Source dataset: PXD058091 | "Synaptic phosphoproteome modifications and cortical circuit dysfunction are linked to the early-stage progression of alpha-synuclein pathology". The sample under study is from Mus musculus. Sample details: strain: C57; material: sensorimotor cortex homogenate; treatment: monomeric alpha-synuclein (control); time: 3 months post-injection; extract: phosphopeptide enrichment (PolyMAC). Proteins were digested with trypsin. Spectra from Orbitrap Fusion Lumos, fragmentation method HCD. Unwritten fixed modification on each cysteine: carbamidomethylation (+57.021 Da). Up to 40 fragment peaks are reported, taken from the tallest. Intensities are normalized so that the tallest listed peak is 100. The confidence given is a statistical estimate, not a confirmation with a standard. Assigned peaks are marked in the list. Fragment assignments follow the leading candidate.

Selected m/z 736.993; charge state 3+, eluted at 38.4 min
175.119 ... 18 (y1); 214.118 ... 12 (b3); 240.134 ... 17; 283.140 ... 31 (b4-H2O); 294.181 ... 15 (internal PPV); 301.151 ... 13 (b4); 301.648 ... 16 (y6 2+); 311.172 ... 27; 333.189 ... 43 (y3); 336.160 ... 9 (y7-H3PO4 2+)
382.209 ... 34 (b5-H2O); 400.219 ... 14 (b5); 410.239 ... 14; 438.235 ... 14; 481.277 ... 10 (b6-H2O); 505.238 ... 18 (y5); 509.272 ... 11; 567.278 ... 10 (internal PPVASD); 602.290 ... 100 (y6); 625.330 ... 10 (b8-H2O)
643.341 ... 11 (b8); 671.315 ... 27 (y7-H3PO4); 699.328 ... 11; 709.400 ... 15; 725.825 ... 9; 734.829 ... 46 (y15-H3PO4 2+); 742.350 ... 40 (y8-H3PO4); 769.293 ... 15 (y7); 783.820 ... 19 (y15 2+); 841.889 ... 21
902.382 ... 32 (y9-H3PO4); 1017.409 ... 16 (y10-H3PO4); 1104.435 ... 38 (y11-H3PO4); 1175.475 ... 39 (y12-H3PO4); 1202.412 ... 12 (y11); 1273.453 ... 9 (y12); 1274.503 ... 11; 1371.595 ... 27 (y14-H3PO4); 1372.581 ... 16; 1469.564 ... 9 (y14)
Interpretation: AAASVVSGPPVASDCAS(+79.97)PGDSAR
Estimated confidence: 99%
Elemental formula: C86H142N27O37PS
Explained intensity: 81%
Bonds covered: 12 of 22
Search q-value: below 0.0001
Neutral mass: 2207.957 Da
Order not fixed by the main ion series: V6-G8, P10-V11, S13-A16, G19-D20, S21-A22